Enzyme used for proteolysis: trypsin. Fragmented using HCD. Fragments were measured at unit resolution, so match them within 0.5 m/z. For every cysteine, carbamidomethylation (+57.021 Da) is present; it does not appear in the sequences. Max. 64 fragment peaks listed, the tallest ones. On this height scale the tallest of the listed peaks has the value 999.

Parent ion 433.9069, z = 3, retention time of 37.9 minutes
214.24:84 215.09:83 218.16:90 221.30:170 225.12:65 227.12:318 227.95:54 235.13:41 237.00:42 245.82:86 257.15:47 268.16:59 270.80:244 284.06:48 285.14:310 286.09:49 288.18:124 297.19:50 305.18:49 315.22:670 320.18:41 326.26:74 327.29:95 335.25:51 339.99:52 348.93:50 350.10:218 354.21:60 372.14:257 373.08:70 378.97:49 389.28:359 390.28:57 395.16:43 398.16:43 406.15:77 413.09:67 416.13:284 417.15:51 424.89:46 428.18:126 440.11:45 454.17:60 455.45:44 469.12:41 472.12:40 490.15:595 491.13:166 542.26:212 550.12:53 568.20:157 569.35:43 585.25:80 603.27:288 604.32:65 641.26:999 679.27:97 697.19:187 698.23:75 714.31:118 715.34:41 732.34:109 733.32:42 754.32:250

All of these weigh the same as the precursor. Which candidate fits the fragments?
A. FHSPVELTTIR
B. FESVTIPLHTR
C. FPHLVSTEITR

Answer: A
b and y ions that find a matching peak: 15 for A, 2 for B and 2 for C.

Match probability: 99%
Annotation:
y2	288.18
y3	389.28
y4	490.15
y4^2+	245.82
y5	603.27
y6	732.34
y7^2+	416.13
b2	285.14
b4	469.12
b5	568.20
b6	697.19
b6-H2O	679.27
a2	257.15
b3 or y3-NH3	372.14
prec-H2O^3+	428.18
y3 13C	390.28
y4 13C	491.13
b5 13C	569.35
y5 13C	604.32
b6 13C	698.23
y6 13C	733.32